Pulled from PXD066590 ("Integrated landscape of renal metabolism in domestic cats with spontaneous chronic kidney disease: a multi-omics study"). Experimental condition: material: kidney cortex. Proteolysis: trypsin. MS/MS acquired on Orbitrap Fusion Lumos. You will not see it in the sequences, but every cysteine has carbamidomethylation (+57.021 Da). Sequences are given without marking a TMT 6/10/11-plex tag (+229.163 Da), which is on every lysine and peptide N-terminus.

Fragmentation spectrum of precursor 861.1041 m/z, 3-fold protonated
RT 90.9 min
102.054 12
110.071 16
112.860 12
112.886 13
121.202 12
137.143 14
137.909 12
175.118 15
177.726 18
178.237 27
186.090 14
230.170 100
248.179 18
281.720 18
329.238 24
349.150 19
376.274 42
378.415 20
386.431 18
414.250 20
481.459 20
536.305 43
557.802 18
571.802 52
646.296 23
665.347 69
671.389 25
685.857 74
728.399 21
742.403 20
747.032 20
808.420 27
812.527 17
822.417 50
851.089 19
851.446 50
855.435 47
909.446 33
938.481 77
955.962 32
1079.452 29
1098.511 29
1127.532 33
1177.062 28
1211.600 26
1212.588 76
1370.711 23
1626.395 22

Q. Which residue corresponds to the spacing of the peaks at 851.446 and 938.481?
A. Measured gap 87.035 versus residue mass 87.032: a match to serine (S).

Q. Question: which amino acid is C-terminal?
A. Lysine, i.e. K.

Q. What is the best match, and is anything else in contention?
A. VLNDRGEEVELCSSVECK
Certainty: 99%

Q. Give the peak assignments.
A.
230.17	cleaved tag
938.48	y6
685.86	b10++
665.35	y3
571.80	b8++
822.42	b12++
851.45	y5
855.44	precursor-NH3+++
536.31	y2
376.27	y1
909.45	b14++
955.96	y14++
1098.51	y7
1211.60	y8
671.39	b4
329.24	b1
1370.71	b10
414.25	b5++
742.40	b11++
102.05	imm(E)